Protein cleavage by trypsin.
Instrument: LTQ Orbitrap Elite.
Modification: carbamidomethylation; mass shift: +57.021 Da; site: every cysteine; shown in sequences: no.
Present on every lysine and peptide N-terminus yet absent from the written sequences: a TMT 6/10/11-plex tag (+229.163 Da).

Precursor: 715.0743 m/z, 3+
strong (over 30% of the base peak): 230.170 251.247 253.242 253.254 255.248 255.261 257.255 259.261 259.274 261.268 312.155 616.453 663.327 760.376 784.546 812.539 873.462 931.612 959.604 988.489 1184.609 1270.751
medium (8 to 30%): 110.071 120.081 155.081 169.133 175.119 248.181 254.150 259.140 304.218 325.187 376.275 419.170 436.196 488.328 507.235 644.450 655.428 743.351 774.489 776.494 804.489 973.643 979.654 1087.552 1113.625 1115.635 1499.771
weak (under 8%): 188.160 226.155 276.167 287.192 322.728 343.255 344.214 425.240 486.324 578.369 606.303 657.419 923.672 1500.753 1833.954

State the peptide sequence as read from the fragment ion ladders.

Precursor m/z 715.0743, charge 3+, neutral mass 2142.201 Da.

The y series goes from the C-terminus, and its starting value is water plus a proton (19.018):
y1 175.119: +156.101 = R
y2 276.167: +101.048 = T
y3 436.196: +160.029 = C(+57.02)
y4 507.235: +71.039 = A
y5 606.303: +99.068 = V
y6 663.327: +57.024 = G
y7 760.376: +97.049 = P
y8 873.462: +113.086 = L/I
y9 988.489: +115.027 = D
y10 1087.552: +99.063 = V
y11 1184.609: +97.057 = P
y? 1499.771: +315.162 = an unassigned stretch
Remaining mass between the last y ion and MH+: 643.44 = a gap that fits G + K(+229.16), after taking off the terminal +229.16 (order open)

b series, N-terminal residue first, counted from a proton (1.007):
b1 287.192: +286.185 = G with the terminal +229.16
b2 644.450: +357.258 = K(+229.16)
b4 812.539: +168.089 = a gap that fits A + P (order open)
b5 959.604: +147.065 = F
b? 1270.751: +311.147 = an unassigned stretch

From these steps alone: GK(168.089 Da)FPVDLPGVACTR. L is written for L/I.

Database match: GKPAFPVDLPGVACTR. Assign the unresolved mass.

PA accounts for the 168.089 gap (calc. 168.090).
The whole peptide comes to 2142.203 Da, against 2142.201 measured.

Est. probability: 99%
Fragment ions:
immonium F: 120.081
y1: 175.119
intact tag: 230.170
int(PGV): 254.150
y2-NH3: 259.140
y2: 276.167
b1: 287.192
int(PVD): 312.155
b2++: 322.728
int(PGVA): 325.187
y3-NH3: 419.170
int(PVDL): 425.240
y3: 436.196
y4: 507.235
b7++: 578.369
y5: 606.303
a2: 616.453
b2: 644.450
y6: 663.327
y7-NH3: 743.351
y7: 760.376
a4: 784.546
b4: 812.539
y8: 873.462
a5: 931.612
b5: 959.604
y9: 988.489
y10: 1087.552
y11: 1184.609
b8: 1270.751
y14: 1499.771